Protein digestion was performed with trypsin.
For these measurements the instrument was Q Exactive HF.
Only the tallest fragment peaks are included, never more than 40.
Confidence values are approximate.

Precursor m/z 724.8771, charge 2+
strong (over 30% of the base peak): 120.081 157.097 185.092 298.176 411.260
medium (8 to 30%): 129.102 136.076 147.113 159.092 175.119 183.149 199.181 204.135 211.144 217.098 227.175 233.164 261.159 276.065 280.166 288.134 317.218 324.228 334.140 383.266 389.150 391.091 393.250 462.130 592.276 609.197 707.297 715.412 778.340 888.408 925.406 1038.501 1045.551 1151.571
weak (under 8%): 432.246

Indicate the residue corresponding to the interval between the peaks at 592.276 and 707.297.
The residue matching the gap of 115.021 is aspartate (D), residue mass 115.027.

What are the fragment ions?
298.176  b3
185.092  b2
411.260  b4
120.081  imm(F)
157.097  a2
925.406  y8
211.144  int PL
280.166  b3-H2O
183.149  int PL-CO
778.340  y7
592.276  y5
1038.501  y9
383.266  a4
199.181  int LI-CO
147.113  y1
324.228  int PLI
227.175  int LI
129.102  y1-H2O
707.297  y6
261.159  y2
1151.571  y10
393.250  b4-H2O
334.140  int FAD

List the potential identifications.
SPLIIFADCDLNK - firm

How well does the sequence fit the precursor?
The mass error is +1.1 ppm, as the calculated m/z is 724.8763.

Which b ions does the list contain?
b2, b3 and b4.

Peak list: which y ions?
y1, y2, y5, y6, y7, y8, y9 and y10.

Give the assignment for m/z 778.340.
Ion y7 is the peak at m/z 778.340: the last 7 residues (ADCDLNK), charge 1+.